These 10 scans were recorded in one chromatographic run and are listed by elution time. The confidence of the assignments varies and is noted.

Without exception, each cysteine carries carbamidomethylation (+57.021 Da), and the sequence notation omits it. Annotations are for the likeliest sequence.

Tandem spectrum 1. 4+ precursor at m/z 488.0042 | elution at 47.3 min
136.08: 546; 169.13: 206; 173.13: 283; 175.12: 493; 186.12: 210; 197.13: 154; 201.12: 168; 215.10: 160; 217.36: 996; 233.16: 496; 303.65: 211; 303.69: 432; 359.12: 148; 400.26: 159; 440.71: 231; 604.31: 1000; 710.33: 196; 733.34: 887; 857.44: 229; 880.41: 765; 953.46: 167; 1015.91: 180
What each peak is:
y(1) 175.12
y(5) 604.31
y(7) 880.41
y(7)^2+ 440.71
b(2) 186.12
b(4) 400.26
b(8) 857.44
internal TV-CO 173.13
internal TV 201.12
internal VD 215.10
internal DQD 359.12
Peptide candidates: {"GKITVDQDVIFEN(deam)GEKR": "85%"}
Precursor error: -1.3 ppm | Source protein: Methionine import ATP-binding protein MetN (metN, Q93DA2) | Organism: Streptococcus mutans | Order taken from the database: G1-K2, I3-T4, V5-D8, V9-I10, F11-E12, N13-K16

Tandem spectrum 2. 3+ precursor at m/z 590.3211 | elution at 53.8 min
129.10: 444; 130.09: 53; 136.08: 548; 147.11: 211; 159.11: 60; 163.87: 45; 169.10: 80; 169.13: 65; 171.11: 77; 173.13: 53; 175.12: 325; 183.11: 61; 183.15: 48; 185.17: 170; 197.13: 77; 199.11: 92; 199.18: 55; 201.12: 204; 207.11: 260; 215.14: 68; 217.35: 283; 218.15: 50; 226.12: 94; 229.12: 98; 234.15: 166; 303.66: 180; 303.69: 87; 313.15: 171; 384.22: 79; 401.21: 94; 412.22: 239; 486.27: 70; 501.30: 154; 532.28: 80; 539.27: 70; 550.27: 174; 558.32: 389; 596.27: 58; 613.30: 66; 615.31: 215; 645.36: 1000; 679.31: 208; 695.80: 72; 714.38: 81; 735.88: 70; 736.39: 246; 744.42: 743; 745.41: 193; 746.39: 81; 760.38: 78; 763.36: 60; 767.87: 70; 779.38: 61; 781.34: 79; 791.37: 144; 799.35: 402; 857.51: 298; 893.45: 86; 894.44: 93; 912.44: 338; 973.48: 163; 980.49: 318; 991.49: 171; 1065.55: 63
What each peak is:
y(1) 147.11
y(2) 234.15
y(5) 501.30
y(6) 558.32
y(7) 645.36
y(8) 744.42
y(9) 857.51
b(6) 613.30
b(8) 799.35
b(9) 912.44
y(1)-H2O 129.10
y(1)-NH3 130.09
b(6)-NH3 596.27
b(8)-H2O 781.34
b(9)-H2O 894.44
internal GPA 226.12
internal SGPA 313.15
Peptide candidates: {"LAN(deam)GQQGEIIVSGPAVSK": "80%", "LANGQQ(deam)GEIIVSGPAVSK": "10%", "LANGQ(deam)QGEIIVSGPAVSK": "5%"}
Source protein: D-alanine--D-alanyl carrier protein ligase (dltA, Q53526) | Organism: Streptococcus mutans

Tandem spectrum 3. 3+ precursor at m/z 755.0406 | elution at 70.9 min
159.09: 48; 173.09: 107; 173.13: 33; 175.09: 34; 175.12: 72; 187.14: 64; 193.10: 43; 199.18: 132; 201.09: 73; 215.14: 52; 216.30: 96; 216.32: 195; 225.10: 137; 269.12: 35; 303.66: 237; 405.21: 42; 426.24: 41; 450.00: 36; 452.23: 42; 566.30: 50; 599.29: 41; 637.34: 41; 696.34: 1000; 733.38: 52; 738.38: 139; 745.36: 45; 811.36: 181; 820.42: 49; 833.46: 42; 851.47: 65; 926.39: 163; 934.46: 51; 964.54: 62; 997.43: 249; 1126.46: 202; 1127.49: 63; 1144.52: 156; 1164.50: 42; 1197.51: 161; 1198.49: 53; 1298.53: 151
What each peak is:
y(1) 175.12
y(4) 452.23
y(5) 599.29
y(6) 696.34
y(7) 811.36
y(8) 926.39
y(9) 997.43
y(10) 1126.46
y(11) 1197.51
y(12) 1298.53
b(2) 225.10
b(5) 566.30
b(6) 637.34
b(7) 738.38
b(8) 851.47
b(8)^2+ 426.24
b(9) 964.54
b(18)^2+ 934.46
b(8)-H2O 833.46
internal AT 173.09
internal TI-CO 187.14
internal AE 201.09
internal TI 215.14
Peptide candidates: {"SHKNVATILTAEADDPFGYGR via the M+1 peak": "99%"}
Source protein: Bifunctional protein GlmU (glmU, Q8DSX2) | Organism: Streptococcus mutans | Order taken from the database: S1-H2, K3-V5, Y19-G20

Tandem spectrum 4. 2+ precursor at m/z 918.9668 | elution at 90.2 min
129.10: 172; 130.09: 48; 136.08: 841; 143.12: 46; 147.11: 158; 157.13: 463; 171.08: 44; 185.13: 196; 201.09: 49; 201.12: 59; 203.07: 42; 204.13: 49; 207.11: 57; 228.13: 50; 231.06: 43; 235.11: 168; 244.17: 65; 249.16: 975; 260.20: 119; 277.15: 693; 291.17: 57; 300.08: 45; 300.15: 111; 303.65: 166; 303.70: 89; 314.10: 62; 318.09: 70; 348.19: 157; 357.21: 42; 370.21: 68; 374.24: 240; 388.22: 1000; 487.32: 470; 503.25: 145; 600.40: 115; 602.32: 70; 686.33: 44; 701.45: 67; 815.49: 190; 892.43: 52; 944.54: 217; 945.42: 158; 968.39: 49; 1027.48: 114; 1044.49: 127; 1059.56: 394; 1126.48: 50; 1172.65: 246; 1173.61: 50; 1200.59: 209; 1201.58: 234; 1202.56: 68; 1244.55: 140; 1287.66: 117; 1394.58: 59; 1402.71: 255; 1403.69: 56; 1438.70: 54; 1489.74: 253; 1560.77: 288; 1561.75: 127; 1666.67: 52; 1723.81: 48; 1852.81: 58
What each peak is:
y(1) 147.11
y(2) 260.20
y(3) 374.24
y(4) 487.32
y(5) 600.40
y(6) 701.45
y(7) 815.49
y(8) 944.54
y(9) 1059.56
y(10) 1172.65
y(11) 1287.66
y(12) 1402.71
y(13) 1489.74
y(14) 1560.77
b(2) 277.15
b(3) 348.19
y(1)-H2O 129.10
y(1)-NH3 130.09
y(3)-NH3 357.21
a(2) 249.16
internal SN(deam) 203.07
internal YA-CO 207.11
internal LN 228.13
internal N(deam)D 231.06
internal YA 235.11
internal SN(deam)D-H2O 300.08
internal SN(deam)D 318.09
immonium Y 136.08
Peptide candidates: {"IYASN(deam)DLDENTILNLK": "99%"}
Precursor error: +2.1 ppm | Source protein: Nicotinate phosphoribosyltransferase (IGS65_005590, A0AAX1K0Z5) | Organism: Streptococcus mutans | Order taken from the database: I1-Y2

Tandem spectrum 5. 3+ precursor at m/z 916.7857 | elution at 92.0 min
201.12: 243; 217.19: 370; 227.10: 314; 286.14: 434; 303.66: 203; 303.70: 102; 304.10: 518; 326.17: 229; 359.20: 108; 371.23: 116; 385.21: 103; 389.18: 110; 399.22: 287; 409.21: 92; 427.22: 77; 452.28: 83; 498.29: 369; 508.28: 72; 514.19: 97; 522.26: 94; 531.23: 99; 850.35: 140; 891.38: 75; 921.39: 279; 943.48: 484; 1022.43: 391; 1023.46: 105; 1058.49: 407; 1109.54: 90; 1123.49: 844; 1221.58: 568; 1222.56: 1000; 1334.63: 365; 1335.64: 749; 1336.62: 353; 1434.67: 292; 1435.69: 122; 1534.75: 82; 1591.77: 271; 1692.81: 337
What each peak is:
y(3) 359.20
y(4) 522.26
y(8) 943.48
y(9) 1058.49
y(10) 1221.58
y(11) 1334.63
y(13) 1534.75
y(14) 1591.77
y(15) 1692.81
y(20)^2+ 1109.54
b(3) 304.10
b(5) 531.23
b(5)-NH3 514.19
internal GDL 286.14
internal PEV 326.17
internal GSII 371.23
internal PEVT 427.22
Peptide candidates: {"MGDLNPEVTVTGSIIYN(deam)GHNIYSPR": "90%"}
Precursor error: +4.7 ppm | Source protein: Phosphate ABC transporter ATP-binding protein (pstB, A0AAX1K3V0) | Organism: Streptococcus mutans | Order taken from the database: M1-D3, L4-N5, P6-V10, S13-I14, G18-I21, S23-R25

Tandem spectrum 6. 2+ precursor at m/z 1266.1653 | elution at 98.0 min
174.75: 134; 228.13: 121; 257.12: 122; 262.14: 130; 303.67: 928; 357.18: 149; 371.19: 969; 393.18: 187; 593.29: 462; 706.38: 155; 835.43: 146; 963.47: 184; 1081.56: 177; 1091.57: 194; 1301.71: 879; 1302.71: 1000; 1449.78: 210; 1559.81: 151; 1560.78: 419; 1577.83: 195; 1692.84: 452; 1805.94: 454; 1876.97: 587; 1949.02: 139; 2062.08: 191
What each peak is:
y(2) 262.14
y(3) 393.18
y(5) 593.29
y(6) 706.38
y(8) 963.47
y(9) 1091.57
y(11) 1301.71
y(13) 1577.83
y(14) 1692.84
y(15) 1805.94
y(16) 1876.97
y(18) 2062.08
b(3) 371.19
y(13)-H2O 1559.81
y(13)-NH3 1560.78
internal QV 228.13
internal NAA 257.12
internal EQV 357.18
y(11) iso1 1302.71
Peptide candidates: {"IEQVNAALDQ(deam)FPLKEQISLMDK": "65%", "IEQVNAALDQFPLKEQ(deam)ISLMDK": "10%"}

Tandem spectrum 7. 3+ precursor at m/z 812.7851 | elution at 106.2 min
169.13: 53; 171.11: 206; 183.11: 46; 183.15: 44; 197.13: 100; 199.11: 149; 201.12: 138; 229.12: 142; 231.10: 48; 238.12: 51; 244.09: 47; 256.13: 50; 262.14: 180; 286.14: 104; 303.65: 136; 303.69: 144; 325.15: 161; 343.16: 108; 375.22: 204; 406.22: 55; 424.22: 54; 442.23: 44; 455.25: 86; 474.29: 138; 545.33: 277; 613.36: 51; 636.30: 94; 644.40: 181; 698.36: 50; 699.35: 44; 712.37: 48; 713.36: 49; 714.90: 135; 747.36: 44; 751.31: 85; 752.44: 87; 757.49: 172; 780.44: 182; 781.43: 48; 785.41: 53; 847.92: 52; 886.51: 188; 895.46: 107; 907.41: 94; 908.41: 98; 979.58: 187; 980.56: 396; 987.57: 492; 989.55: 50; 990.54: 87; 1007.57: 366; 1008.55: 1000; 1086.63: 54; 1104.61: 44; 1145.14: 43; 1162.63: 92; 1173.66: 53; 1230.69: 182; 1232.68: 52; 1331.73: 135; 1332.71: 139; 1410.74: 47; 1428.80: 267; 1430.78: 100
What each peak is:
y(2) 262.14
y(3) 375.22
y(4) 474.29
y(5) 545.33
y(6) 644.40
y(7) 757.49
y(8) 886.51
y(9) 987.57
y(10) 1086.63
y(11) 1173.66
y(12) 1230.69
y(13) 1331.73
y(14) 1428.80
y(14)^2+ 714.90
b(2) 229.12
b(3) 286.14
b(7) 712.37
b(10) 1007.57
b(11) 1104.61
b(23)^2+ 1145.14
b(10)-H2O 989.55
b(10)-NH3 990.54
b(14)-NH3 1332.71
b(15)-H2O 1430.78
a(2) 201.12
internal VP-CO 169.13
internal VA 171.11
internal VP 197.13
internal PT 199.11
internal TE 231.10
internal PTG-H2O 238.12
internal DGA 244.09
internal PTG 256.13
internal PTGS 343.16
internal PTGSV 442.23
Peptide candidates: {"LDGAAQRVPVPTGSVTELVAVLDK via the M+1 peak": "75%", "LDGAAQ(deam)RVPVPTGSVTELVAVLDK": "10%"}
Source protein: Glyceraldehyde-3-phosphate dehydrogenase (gapC, Q8DVV3) | Organism: Streptococcus mutans

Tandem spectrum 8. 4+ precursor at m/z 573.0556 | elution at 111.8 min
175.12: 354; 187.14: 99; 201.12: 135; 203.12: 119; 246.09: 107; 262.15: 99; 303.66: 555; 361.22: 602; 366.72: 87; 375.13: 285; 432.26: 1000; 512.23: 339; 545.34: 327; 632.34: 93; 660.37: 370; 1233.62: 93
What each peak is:
y(1) 175.12
y(2) 262.15
y(3) 361.22
y(4) 432.26
y(5) 545.34
y(6) 660.37
b(2) 246.09
b(3) 375.13
internal PGLED 512.23
Peptide candidates: {"MNEIIKNFIEPGLEDLAVSR via the M+1 peak": "85%"}
Source protein: Methionine--tRNA ligase (metG, A0AAX1K2M5) | Organism: Streptococcus mutans | Order taken from the database: M1-N2, I4-E14

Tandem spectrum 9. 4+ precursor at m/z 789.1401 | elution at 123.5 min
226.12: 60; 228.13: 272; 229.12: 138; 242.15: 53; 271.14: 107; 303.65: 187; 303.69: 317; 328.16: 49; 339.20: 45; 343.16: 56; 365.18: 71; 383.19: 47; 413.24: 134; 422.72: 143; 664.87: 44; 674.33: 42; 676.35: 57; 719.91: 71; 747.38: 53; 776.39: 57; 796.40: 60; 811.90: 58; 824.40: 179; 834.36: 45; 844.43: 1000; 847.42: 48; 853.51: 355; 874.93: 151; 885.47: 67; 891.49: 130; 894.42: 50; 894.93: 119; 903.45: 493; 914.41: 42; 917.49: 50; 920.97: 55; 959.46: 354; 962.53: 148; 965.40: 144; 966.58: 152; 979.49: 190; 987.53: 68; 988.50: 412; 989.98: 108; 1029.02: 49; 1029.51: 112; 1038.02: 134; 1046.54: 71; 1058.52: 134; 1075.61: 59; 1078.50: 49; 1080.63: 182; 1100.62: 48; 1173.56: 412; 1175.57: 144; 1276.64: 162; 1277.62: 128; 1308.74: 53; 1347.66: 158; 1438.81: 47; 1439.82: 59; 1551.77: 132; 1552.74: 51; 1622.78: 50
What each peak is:
y(14)^2+ 824.40
y(15)^2+ 874.93
y(16)^2+ 903.45
y(18)^2+ 988.50
y(19)^2+ 1038.02
b(3) 271.14
b(8) 834.36
b(9) 965.40
b(10) 1078.50
b(13) 1347.66
y(8)-H2O 987.53
y(16)-H2O^2+ 894.42
y(16)-NH3^2+ 894.93
y(18)-H2O^2+ 979.49
y(19)-H2O^2+ 1029.02
y(19)-NH3^2+ 1029.51
internal GLG 228.13
Peptide candidates: {"AAQYVEDGMIVGLGTGSTAYYFVEEIGRR via the M+1 peak": "90%"}
Source protein: Ribose-5-phosphate isomerase A (rpiA, A0AAX1K3K8) | Organism: Streptococcus mutans | Order taken from the database: A1-Q3, Y4-G8, G12-L13, G16-R29

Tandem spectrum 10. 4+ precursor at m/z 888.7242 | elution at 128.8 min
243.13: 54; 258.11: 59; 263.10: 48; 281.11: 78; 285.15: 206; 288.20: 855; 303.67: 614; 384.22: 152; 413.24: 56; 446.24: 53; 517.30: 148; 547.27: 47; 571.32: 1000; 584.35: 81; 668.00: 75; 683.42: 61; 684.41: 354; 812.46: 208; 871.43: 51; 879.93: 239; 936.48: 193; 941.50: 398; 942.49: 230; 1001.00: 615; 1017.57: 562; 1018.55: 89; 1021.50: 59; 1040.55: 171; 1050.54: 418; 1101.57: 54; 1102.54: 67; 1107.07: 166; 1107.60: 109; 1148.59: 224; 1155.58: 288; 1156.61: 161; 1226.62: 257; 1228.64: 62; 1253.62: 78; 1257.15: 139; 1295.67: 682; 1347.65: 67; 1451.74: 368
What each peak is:
y(2) 288.20
y(5) 571.32
y(6) 684.41
y(7) 812.46
y(8) 941.50
y(9) 1040.55
y(10) 1155.58
y(11) 1226.62
b(3) 285.15
b(17)^2+ 879.93
b(18)^2+ 936.48
b(19)^2+ 1001.00
b(20)^2+ 1050.54
b(21)^2+ 1107.07
b(11)-H2O 1101.57
b(11)-NH3 1102.54
b(17)-NH3^2+ 871.43
internal LE 243.13
internal EQ 258.11
Peptide candidates: {"VANANAALEKHPEIGENLEVLLADVEQIPADIR": "90%"}
Precursor error: +1.3 ppm | Source protein: Superoxide dismutase [Mn/Fe] (sodA, P09738) | Organism: Streptococcus mutans | Order taken from the database: V1-N3, A4-N17, P29-D31, I32-R33

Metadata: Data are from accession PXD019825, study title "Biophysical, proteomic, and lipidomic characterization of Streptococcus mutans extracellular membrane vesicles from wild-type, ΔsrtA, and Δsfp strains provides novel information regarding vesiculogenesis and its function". Sample origin: Streptococcus mutans serotype C. Sample details: material: cytoplasmic membrane; medium: Terleckyj defined medium; genotype: wild type. The protease here was trypsin. The instrument was Q Exactive HF.